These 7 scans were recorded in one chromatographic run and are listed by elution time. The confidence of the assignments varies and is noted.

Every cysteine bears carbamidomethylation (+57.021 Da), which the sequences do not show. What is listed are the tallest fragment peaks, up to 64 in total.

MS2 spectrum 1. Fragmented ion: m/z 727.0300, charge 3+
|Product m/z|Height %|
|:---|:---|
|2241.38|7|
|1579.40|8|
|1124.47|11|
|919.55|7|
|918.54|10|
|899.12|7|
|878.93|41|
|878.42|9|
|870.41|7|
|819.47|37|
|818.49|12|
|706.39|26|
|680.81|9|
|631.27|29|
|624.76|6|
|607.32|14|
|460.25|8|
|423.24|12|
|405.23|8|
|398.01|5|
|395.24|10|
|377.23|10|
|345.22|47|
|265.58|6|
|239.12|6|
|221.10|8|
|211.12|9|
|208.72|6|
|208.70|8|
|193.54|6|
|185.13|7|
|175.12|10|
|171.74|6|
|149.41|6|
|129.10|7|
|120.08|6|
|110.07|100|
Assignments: {"immonium H": 110.07, "immonium F": 120.08, "y1": 175.12, "b2": 185.13, "internal-TH-CO": 211.12, "internal-TH-H2O": 221.10, "internal-TH": 239.12, "y3": 345.22, "a4": 395.24, "b4-H2O": 405.23, "b4": 423.24, "y4": 460.25, "b6": 607.32, "b11²⁺": 631.27, "b12²⁺": 680.81, "y6": 706.39, "y7": 819.47, "y15-NH3²⁺": 870.41, "y15²⁺": 878.93, "y8": 918.54, "b10": 1124.47}
What it could be:
1. LATHPSCNNEHVIVFN(deam)GIR	firm

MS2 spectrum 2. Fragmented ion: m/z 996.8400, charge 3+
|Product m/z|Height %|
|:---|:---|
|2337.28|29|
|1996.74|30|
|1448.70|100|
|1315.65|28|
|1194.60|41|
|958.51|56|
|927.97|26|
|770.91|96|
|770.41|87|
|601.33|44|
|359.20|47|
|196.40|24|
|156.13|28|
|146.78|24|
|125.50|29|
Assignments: {"y3": 359.20, "y5": 601.33, "y13²⁺": 770.91, "b22²⁺": 1194.60, "b24²⁺": 1315.65, "b14": 1448.70}
What it could be:
1. DRDGQPQVVPVAADQ(deam)REVTIPDLEPSR	speculative
2. DRDGQPQVVPVAADQREVTIPDLEPSR isolated at M+1	speculative

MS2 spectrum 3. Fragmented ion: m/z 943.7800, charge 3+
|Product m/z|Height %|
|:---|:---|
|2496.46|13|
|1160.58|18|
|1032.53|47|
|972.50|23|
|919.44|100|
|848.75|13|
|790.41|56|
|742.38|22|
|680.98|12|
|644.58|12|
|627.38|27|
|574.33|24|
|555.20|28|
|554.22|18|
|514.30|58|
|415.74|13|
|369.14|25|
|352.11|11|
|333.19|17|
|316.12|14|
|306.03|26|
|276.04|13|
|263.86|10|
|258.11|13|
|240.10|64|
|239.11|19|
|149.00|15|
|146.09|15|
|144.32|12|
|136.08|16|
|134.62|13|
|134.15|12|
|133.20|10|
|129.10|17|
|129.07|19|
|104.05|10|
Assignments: {"immonium Y": 136.08, "b2-H2O": 239.11, "b2-NH3": 240.10, "internal-QE": 258.11, "y3": 333.19, "b3-NH3": 369.14, "b5-H2O": 554.22, "b5-NH3": 555.20, "y5": 574.33, "y7": 790.41, "y8": 919.44, "y9": 1032.53, "y10": 1160.58}
What it could be:
1. QQEADIQNSKFSYEQLETDLQASR isolated at M+1	tentative
2. QQEADIQN(deam)SKFSYEQLETDLQASR	speculative
3. QQEADIQ(deam)NSKFSYEQLETDLQASR	speculative

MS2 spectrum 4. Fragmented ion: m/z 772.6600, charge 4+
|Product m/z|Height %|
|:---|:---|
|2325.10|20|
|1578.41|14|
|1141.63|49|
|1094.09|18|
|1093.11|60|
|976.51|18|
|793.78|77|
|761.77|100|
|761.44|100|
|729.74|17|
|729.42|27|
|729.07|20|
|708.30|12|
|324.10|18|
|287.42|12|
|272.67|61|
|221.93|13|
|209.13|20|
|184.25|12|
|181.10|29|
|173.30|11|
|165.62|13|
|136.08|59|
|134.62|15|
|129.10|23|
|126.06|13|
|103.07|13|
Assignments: {"immonium Y": 136.08, "y5²⁺": 272.67, "b2": 324.10, "b6": 708.30, "y21³⁺": 729.07, "y22³⁺": 761.44, "y23³⁺": 793.78, "y21²⁺": 1093.11, "y22²⁺": 1141.63}
What it could be:
1. YCGVDLPPPGSTTSSKLQVLLLTDGVGRR isolated at M+1	tentative

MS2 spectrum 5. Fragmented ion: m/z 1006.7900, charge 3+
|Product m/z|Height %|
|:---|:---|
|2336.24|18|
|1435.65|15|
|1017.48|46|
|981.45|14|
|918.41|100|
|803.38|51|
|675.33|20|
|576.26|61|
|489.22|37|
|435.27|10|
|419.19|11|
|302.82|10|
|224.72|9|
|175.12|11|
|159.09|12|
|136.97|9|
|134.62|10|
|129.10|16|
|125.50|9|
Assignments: {"immonium W": 159.09, "y1": 175.12, "internal-PSSF": 419.19, "y4": 489.22, "y5": 576.26, "y6": 675.33, "y8": 803.38, "y9": 918.41, "b8": 981.45, "y10": 1017.48}
What it could be:
1. SLKFDGM(ox)WIDMNEPSSFVN(deam)GAVSPGCR	good

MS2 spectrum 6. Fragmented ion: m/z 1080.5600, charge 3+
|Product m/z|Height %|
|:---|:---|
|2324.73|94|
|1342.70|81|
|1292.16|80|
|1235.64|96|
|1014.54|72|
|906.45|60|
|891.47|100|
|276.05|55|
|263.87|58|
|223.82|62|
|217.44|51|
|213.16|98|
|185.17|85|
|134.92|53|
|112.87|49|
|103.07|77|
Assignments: {"a2": 185.17, "b2": 213.16, "y17²⁺": 891.47, "y9": 1014.54, "y23²⁺": 1235.64, "y24²⁺": 1292.16, "y25²⁺": 1342.70}
What it could be:
1. IVDDLTIN(deam)LCNSVKGPGDLEAPSNLVISER	speculative
2. IVDDLTINLCN(deam)SVKGPGDLEAPSNLVISER	speculative

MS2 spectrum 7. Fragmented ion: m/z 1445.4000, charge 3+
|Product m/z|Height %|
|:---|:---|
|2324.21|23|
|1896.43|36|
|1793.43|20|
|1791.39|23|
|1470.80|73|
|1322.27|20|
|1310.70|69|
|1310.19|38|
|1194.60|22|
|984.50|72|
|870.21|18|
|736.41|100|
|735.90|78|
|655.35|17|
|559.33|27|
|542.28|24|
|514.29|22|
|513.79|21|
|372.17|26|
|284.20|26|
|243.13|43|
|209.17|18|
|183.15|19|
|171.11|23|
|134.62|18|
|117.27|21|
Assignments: {"b2": 171.11, "b3": 284.20, "b10²⁺": 542.28, "b12²⁺": 655.35}
What it could be:
1. GIIGNDGRHYILDLLRTFPPDLN(deam)FLPVPGEELPEECAR	speculative
2. GIIGNDGRHYILDLLRTFPPDLNFLPVPGEELPEECAR isolated at M+1	speculative

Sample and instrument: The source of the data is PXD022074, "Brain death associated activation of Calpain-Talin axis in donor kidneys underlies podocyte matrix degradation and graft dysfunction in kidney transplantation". This sample is of Homo sapiens origin. The sample: run type: fraction series; material: kidney cortex biopsy, pooled; fraction: gel slice 03. Proteolytic enzyme: trypsin. Data acquired on Q Exactive HF.